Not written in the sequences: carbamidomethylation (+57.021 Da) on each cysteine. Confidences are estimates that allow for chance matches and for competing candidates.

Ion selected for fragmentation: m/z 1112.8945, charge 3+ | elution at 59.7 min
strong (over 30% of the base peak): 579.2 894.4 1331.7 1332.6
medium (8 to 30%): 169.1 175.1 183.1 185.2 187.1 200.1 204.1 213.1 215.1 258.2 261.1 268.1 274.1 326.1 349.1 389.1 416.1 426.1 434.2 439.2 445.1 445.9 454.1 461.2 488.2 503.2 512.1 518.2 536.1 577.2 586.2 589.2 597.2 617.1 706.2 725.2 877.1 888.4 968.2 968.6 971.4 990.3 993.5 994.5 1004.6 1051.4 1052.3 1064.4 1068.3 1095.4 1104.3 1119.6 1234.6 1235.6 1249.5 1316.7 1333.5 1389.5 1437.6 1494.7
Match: LEDKVSGELFAQAPVEQYPGIAVETVTDSSR as its M+1 isotope
Assignment confidence: 0.70
Close rivals: LEDKVSGELFAQ[+0.9840]APVEQYPGIAVETVTDSSR, probability 0.10; something else, probability 0.20
Measured neutral mass: 3335.662 Da (M+1 peak)
Peak labels (top candidate): {"y1": 175.1, "a2": 215.1, "y3": 349.1, "y8": 894.4, "b9": 971.4, "y9": 993.5, "b19++": 1051.4, "y10": 1064.4, "y12": 1234.6, "y13": 1331.7, "y14": 1494.7}

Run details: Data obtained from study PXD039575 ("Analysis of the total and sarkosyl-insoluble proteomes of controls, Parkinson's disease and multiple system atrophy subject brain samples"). This sample is of Homo sapiens origin. Experimental condition: material: post-mortem brain tissue. enzyme=trypsin. Fragmentation was carried out by HCD, with Orbitrap Fusion Lumos as the instrument. The fragment scans are low resolution (about ±0.5 m/z).